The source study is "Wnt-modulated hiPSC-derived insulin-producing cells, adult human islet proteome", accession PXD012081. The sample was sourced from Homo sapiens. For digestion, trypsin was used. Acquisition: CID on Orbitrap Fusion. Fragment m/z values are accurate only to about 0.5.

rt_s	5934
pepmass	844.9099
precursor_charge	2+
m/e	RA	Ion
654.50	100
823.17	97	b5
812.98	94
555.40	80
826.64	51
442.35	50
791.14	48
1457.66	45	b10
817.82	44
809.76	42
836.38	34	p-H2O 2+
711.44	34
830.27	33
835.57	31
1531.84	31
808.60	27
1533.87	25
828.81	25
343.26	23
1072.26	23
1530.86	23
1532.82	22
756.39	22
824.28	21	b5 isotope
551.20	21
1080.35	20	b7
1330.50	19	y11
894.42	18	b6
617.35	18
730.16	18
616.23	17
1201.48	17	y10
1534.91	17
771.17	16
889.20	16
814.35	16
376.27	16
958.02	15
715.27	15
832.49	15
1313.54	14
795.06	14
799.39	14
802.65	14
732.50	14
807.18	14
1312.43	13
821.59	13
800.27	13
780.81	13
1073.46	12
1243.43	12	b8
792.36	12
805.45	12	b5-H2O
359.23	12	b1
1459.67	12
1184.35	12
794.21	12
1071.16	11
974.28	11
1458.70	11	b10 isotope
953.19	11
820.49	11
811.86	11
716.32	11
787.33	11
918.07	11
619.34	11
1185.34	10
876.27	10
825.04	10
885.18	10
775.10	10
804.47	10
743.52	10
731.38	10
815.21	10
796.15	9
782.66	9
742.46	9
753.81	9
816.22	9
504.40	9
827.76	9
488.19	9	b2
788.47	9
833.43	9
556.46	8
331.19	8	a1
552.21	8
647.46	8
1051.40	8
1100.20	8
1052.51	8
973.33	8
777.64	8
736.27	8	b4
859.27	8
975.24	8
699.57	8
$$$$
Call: [TMT6plex]-EETFSAWYVDGR
Assignment confidence: secure
Modified residues: a TMT 6/10/11-plex tag on the N-terminus | Precursor mass error: +0.4 ppm | Share of listed intensity explained: 18% | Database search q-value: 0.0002 | Protein match: Sodium-coupled neutral amino acid symporter 1 (SLC38A1, Q9H2H9) | Residues: 184-195 | Neutral mass: 1687.805 Da